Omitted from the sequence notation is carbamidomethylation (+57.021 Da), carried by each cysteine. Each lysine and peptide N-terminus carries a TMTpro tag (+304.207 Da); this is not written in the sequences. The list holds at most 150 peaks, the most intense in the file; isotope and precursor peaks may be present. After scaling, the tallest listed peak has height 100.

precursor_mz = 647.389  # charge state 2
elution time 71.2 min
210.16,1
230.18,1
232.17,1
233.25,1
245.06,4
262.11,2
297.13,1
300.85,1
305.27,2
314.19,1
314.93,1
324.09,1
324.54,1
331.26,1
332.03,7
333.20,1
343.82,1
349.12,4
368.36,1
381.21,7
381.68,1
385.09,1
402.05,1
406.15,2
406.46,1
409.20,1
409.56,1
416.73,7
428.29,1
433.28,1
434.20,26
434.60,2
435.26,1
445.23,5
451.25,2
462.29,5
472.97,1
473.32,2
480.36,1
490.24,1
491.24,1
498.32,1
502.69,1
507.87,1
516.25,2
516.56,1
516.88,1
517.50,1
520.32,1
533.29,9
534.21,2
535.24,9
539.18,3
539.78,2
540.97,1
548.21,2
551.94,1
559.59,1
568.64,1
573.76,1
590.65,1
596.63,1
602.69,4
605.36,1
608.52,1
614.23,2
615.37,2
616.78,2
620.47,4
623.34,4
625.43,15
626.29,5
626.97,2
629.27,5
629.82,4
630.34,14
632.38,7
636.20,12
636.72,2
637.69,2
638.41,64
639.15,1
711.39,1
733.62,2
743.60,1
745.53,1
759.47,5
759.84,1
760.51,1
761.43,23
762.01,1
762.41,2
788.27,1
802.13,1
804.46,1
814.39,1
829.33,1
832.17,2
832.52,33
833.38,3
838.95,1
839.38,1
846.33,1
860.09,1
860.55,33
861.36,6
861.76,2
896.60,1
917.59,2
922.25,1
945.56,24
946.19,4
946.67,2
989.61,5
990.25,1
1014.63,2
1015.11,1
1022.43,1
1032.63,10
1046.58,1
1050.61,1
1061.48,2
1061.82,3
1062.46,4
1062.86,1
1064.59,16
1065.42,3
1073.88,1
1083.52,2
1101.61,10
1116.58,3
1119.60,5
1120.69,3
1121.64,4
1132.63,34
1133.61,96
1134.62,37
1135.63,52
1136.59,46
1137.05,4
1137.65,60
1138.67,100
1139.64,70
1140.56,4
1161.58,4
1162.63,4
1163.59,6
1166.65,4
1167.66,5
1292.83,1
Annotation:
precursor-H2O 2+ 638.41
y(8) 860.55
b(5) 832.52
b(1) 434.20
b(6) 945.56
b(4) 761.43
b(3)-H2O 630.34
b(7) 1032.63
b(8)-H2O 1101.61
b(2) 535.24
y(5) 533.29
y(8) M+1 861.36
y(4) 462.29
y(6)-NH3 629.27
y(7) 759.47
b(8) 1119.60
y(4)-NH3 445.23
y(3) 349.12
y(2)-NH3 245.06
a(3) 620.47
b(5) M+1 833.38
b(8) M+1 1120.69
a(1) 406.15
a(6) 917.59
y(5)-NH3 516.25
y(5) M+1 534.21
Rank 1: ETLLALSSR - 99%
Molecular formula: C50[13C]7H101N13[15N]2O18 | Monoisotopic mass: 1292.7625 Da | Intensity explained: 30% | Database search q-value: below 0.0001 | Organism: Streptomyces formicae | Measured neutral mass: 1292.763 Da | Order not shown by the fragments: none

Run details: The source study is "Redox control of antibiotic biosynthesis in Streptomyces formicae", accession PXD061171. Sample from Streptomyces formicae. Sample details: material: whole-cell biomass; medium: SFM agar; time: 5 days growth. Protease: trypsin. The fragmentation method was CID, and the measurements were made on Orbitrap Eclipse. Fragment masses are of low resolution, good to about 0.5 m/z.